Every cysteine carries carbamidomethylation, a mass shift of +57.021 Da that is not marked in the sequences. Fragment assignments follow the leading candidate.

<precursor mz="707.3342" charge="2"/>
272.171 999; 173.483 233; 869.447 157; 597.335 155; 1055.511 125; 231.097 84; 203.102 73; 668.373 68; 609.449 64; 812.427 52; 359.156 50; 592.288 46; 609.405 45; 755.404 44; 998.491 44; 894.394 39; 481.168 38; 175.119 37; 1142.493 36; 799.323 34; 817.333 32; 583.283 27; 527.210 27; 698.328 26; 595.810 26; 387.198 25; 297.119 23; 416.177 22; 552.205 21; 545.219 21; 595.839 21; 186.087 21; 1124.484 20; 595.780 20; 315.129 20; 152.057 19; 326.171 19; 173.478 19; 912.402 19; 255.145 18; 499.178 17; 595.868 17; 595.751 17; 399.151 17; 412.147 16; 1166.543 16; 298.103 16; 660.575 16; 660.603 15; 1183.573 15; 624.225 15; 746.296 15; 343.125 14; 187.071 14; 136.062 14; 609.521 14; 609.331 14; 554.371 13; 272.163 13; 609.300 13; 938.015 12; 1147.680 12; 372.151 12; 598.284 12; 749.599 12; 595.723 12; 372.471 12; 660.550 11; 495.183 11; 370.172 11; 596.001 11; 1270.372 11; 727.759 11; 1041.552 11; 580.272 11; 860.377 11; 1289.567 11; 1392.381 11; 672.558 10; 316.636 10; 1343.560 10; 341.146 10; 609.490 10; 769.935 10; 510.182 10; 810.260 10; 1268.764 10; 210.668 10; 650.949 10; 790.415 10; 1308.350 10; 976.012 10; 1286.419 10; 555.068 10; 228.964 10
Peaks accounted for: y1+ 175.119; int. QG 186.087; int. GE 187.071; a2+ 203.102; b2+ 231.097; y2-NH3+ 255.145; y2+ 272.171; int. EQG-H2O 297.119; int. EQG 315.129; int. PLD 326.171; b3-H2O+ 341.146; b3+ 359.156; y3-NH3+ 370.172; int. QGEG 372.151; y3+ 387.198; b4-NH3+ 399.151; b4+ 416.177; b5-H2O+ 527.210; b5+ 545.219; y12-H2O++ 583.283; y12++ 592.288; y5+ 597.335; y6+ 668.373; precursor-H2O++ 698.328; b8+ 746.296; y7+ 755.404; b9-H2O+ 799.323; y8+ 812.427; b9+ 817.333; y9+ 869.447; y10+ 998.491; y11+ 1055.511; b12-H2O+ 1124.484; b12+ 1142.493; y12-NH3+ 1166.543; y12+ 1183.573
Suggested sequence: TEQGEGGSAPLDPR
Chance of being right: 99%
Mods: none; Formula: C57H92N18O24; Theoretical neutral mass: 1412.6532 Da; Backbone bonds with an ion: 11 of 13; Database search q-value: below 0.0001; Protein: spermidine synthase (CHLRE_12g558450v5, A8JGX0); Position in protein: 258-271; Organism: Chlamydomonas reinhardtii; Stretches of unproven order: T1-E2, P10-L11

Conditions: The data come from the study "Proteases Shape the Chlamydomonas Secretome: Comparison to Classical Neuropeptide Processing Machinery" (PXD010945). The origin of the sample is Chlamydomonas reinhardtii. The enzyme used for digestion was trypsin. Data were collected with HCD fragmentation on Orbitrap Fusion.